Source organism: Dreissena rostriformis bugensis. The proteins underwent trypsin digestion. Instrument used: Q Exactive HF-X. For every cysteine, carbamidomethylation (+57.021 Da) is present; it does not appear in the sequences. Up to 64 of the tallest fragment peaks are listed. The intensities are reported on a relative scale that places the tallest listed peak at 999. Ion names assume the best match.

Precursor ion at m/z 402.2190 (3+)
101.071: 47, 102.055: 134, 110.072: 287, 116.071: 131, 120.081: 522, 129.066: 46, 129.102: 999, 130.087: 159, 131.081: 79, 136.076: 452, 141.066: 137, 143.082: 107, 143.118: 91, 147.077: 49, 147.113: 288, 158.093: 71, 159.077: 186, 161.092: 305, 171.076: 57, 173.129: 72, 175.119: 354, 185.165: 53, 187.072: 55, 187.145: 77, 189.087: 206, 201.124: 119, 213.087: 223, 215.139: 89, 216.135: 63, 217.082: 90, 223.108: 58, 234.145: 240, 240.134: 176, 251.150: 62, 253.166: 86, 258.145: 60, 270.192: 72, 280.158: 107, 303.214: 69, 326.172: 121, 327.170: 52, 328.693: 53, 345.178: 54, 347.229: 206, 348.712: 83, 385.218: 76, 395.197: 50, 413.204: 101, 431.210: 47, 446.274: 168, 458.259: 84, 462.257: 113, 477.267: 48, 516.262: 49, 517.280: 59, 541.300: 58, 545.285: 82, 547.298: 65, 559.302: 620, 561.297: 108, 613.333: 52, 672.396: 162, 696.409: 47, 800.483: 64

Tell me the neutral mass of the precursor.
1203.635 Da, where the mass equals 3 times (m/z − 1.00728).

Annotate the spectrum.
y(1) +K: 147.113
y(2) +S: 234.145
y(3) +L: 347.229
y(4) +D: 462.257
y(5)(2+) +P: 280.158
y(6) +I: 672.396
y(7) +K: 800.483
b(2) +TS: 189.087
y(1)-H2O: 129.102
y(1)-NH3: 130.087
y(2)-H2O: 216.135
y(5)-H2O: 541.300
b(2)-H2O: 171.076
a(2): 161.092
int IPD: 326.172
int SEK-H2O: 327.170
int SEK: 345.178
int PDLS: 413.204
int SEKI: 458.259
Imm-E: 102.055

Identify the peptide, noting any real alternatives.
TSSEKIPDLSK [confident]

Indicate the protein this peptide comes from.
Uncharacterized protein (DPMN_153281, A0A9D4J852, Dreissena polymorpha), residues 108 to 118.

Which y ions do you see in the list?
y1, y2, y3, y4, y5, y6 and y7.

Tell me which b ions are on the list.
b2.

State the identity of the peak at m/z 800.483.
m/z 800.483: y(7), the last 7 residues (KIPDLSK), charge 1+.